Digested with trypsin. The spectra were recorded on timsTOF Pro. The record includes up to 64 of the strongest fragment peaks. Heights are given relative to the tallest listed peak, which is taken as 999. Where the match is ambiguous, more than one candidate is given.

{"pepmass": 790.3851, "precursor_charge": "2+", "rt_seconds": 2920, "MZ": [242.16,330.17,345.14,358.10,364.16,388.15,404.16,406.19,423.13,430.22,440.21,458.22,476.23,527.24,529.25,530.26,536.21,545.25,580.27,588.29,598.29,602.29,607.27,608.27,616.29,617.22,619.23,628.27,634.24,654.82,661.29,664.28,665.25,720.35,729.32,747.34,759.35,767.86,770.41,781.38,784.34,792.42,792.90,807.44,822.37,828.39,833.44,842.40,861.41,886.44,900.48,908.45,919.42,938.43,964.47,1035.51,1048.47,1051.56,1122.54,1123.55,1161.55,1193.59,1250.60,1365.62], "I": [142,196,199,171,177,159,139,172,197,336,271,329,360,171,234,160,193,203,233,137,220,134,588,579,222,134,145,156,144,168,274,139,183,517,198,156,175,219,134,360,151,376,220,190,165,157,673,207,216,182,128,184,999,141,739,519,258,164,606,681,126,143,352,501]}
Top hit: LTDGASAMLIMAEEK
How sure: very strong
Modifications: none
Precursor mass error: -4.9 ppm
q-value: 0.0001
Precursor neutral mass: 1578.756 Da
Specificity: one end was not made by the enzyme
Residues whose order the peaks leave open: L1-T2, A12-K15
Peak assignments: 330.17 is b3, 345.14 is TDGA internal, 430.22 is a5, 440.21 is b5-H2O, 458.22 is b5, 476.23 is y4, 527.24 is b6-H2O, 545.25 is b6, 588.29 is y11-H2O 2+, 598.29 is b7-H2O, 607.27 is y5, 616.29 is b7, 720.35 is y6, 729.32 is b8-H2O, 747.34 is b8, 781.38 is parent-H2O 2+, 833.44 is y7, 842.40 is b9-H2O, 964.47 is y8, 1035.51 is y9, 1122.54 is y10, 1123.55 is y10 iso1, 1193.59 is y11, 1250.60 is y12, 1365.62 is y13